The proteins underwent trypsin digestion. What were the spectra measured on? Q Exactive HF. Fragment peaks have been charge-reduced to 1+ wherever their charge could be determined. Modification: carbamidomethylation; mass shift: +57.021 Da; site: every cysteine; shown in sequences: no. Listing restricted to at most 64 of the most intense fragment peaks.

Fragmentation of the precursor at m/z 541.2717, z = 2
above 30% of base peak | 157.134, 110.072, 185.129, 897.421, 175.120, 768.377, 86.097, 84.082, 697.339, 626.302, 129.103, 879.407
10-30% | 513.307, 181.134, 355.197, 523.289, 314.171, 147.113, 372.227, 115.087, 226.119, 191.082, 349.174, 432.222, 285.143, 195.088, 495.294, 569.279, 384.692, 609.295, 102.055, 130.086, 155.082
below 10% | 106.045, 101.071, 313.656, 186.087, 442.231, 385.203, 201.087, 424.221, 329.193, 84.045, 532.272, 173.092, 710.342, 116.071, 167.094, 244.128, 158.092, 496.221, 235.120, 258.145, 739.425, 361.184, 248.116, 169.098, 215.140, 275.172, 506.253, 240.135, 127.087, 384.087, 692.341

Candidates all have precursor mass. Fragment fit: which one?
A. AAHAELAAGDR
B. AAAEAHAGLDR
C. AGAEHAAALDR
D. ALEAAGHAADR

D fits best. b and y ions that find a matching peak: 1 for A, 1 for B, 1 for C and 14 for D.

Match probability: 99%
Explained peaks:
84.05  imm E-H2O
86.10  imm L/I
102.06  imm E
110.07  imm H
157.13  a2+
158.09  y1-NH3+
167.09  internal GH-CO
173.09  internal EA-CO
175.12  y1+
185.13  b2+
195.09  internal GH
201.09  internal EA
285.14  y5++
313.66  y6++
314.17  b3+
349.17  y7++
361.18  y3+
384.69  y8++
432.22  y4+
532.27  parent-H2O++
569.28  y5+
626.30  y6+
697.34  y7+
768.38  y8+
879.41  y9-H2O+
897.42  y9+